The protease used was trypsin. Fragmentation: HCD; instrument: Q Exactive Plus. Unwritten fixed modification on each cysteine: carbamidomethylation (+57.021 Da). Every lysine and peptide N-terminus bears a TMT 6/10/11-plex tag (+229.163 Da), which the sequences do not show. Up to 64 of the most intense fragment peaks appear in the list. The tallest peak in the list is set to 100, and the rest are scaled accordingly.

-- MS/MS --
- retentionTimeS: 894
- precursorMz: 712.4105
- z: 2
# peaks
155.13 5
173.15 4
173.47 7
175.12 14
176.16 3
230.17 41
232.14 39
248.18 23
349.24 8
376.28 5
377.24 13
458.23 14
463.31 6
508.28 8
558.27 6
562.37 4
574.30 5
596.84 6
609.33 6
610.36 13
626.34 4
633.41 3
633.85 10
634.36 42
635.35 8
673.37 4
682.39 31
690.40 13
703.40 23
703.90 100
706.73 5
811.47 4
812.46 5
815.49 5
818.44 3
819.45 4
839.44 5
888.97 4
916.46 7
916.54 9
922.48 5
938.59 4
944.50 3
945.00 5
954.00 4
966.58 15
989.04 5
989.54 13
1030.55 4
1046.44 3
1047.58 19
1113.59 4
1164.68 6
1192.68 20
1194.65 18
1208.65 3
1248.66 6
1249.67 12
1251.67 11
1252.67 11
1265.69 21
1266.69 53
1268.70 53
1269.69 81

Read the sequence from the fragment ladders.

Given a precursor m/z of 712.4105 and a charge of 2+, the neutral mass equals 1422.806 Da.

With water plus a proton (19.018) as the starting point, the y ladder from the C-terminus reads:
y1 175.12: +156.10 = R
y2 232.14: +57.02 = G
y4 458.23: +226.09 = possibly E + P (order not shown)
y5 815.49: +357.26 = K(+229.16)
y6 916.54: +101.05 = T
y7 1047.58: +131.04 = M
MH+ minus the last y ion: 376.23 = F with the terminal +229.16

Start at 1.007 (a proton) and follow the b series from the N-terminus:
b1 377.24: +376.23 = F with the terminal +229.16
b2 508.28: +131.04 = M
b3 609.33: +101.05 = T
b4 966.58: +357.25 = K(+229.16)
b6 1192.68: +226.10 = possibly E + P (order not shown)
Delta (MH+ - H2O - last b): 213.12 = possibly G + R, or N + V (order not shown)

That gives FMTK(226.10 Da)GR; these steps do not settle the rest.

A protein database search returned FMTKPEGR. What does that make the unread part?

226.10 = PE (calculated 226.095)
The whole peptide comes to 1422.806 Da, against 1422.806 measured.

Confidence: very high
Fragment matches:
y1	175.12
y2	232.14
y4	458.23
y5	815.49
y6	916.54
y7	1047.58
b1	377.24
b2	508.28
b3	609.33
b4	966.58
b6	1192.68
b6++	596.84
y7-NH3	1030.55
a1	349.24
a4	938.59
a6	1164.68
prec-H2O++	703.40
prec-NH3++	703.90
tag ion	230.17